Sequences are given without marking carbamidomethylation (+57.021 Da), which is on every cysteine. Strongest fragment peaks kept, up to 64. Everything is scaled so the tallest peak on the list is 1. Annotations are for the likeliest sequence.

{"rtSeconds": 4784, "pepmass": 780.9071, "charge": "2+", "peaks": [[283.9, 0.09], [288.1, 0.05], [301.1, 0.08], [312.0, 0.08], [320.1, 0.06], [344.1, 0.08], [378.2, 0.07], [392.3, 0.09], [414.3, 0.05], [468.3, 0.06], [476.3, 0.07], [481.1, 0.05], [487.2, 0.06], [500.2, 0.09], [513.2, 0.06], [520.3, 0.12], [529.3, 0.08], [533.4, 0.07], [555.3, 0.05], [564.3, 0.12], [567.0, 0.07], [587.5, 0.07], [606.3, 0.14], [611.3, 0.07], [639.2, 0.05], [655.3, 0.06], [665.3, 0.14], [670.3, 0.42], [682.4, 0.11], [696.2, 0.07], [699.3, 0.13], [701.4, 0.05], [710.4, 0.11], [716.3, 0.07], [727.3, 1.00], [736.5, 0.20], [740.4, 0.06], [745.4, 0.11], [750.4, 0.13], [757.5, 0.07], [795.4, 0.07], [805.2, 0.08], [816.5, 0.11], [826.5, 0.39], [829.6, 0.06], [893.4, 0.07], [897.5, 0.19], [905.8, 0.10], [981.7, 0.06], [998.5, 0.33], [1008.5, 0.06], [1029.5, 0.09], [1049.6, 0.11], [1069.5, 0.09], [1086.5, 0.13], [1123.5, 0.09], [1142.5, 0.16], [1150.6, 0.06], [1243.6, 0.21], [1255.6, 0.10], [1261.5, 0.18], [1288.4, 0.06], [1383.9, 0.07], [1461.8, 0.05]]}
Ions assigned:
533.4  y4
670.3  y5
727.3  y6
826.5  y7
897.5  y8
998.5  y9
1142.5  y11
1243.6  y12
1461.8  y14
476.3  b5
1255.6  b13
288.1  y2-H2O
710.4  y6-NH3
816.5  b9-H2O
Likeliest peptide: VAFTGSTAVGHQVMR
Conf.: near certain
Modifications: none
Molecular formula: C67H109N21O20S
Theoretical neutral mass: 1559.7878 Da
Precursor mass error: +7.6 ppm
Bond coverage: 11 of 14
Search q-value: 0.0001
Protein match: Aldehyde dehydrogenase family protein (CGC20_26690, A0A3S7WZ18)
Observed mass: 1559.800 Da
Order taken from the database: A2-F3, Q12-V13, M14-R15

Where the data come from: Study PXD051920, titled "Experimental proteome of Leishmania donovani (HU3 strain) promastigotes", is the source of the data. Organism of origin: Leishmania donovani. Experimental condition: strain: HU3; material: promastigote cells; time: mid-logarithmic growth phase; medium: RPMI with 10% fetal bovine serum and hemin. Protein cleavage by trypsin. The mass spectrometer used for acquisition was LTQ Orbitrap Velos. Fragment tolerance: 0.5 m/z.